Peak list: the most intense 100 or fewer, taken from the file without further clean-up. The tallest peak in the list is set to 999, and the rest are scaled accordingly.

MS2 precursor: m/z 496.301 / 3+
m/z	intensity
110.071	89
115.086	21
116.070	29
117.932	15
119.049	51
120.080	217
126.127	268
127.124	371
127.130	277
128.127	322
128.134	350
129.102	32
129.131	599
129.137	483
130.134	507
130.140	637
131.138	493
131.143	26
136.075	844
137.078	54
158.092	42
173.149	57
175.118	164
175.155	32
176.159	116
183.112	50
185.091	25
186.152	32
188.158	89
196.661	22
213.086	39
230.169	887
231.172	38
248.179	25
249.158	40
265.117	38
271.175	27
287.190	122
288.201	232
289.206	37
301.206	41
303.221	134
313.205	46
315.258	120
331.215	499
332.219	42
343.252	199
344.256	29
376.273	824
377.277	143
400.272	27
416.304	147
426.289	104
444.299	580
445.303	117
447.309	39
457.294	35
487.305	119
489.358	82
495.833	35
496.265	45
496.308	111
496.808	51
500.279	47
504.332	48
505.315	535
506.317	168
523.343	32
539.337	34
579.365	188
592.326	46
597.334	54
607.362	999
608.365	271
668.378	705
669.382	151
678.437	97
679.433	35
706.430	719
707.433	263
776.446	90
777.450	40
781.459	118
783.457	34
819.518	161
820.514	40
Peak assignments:
126.127 tag reporter
127.124 tag reporter
127.130 tag reporter
128.127 tag reporter
128.134 tag reporter
129.131 tag reporter
129.137 tag reporter
130.134 tag reporter
130.140 tag reporter
131.138 tag reporter
131.143 tag reporter
136.075 immonium Y
137.078 immonium Y 13C
230.169 cleaved tag
231.172 cleaved tag 13C
303.221 a(1)
331.215 b(1)
332.219 b(1) 13C
376.273 y(1)
377.277 y(1) 13C
416.304 a(2)
426.289 b(2)-H2O
444.299 b(2)
445.303 b(2) 13C
487.305 y(2)-H2O
505.315 y(2)
506.317 y(2) 13C
579.365 a(3)
607.362 b(3)
608.365 b(3) 13C
668.378 y(3)
669.382 y(3) 13C
678.437 a(4)
706.430 b(4)
707.433 b(4) 13C
781.459 y(4)
819.518 b(5)
Best candidate: (tmt)-TLYVIYEK(tmt)
Assignment confidence: 0.99
Modified residues: a TMT 6/10/11-plex tag on the N-terminus and a TMT 6/10/11-plex tag on K8 | Share of listed intensity explained: 82% | Protein match: Immunity-related GTPase family M protein (Irgm, Q6AYC2) | Residues: 265-272 | Species: Rattus norvegicus | Stretches of unproven order: none

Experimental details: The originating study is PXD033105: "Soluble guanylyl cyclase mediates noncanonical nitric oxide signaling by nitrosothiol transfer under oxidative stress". The study's record names Mus musculus and Rattus norvegicus. Digestion was done with trypsin. Instrument of acquisition: Q Exactive HF.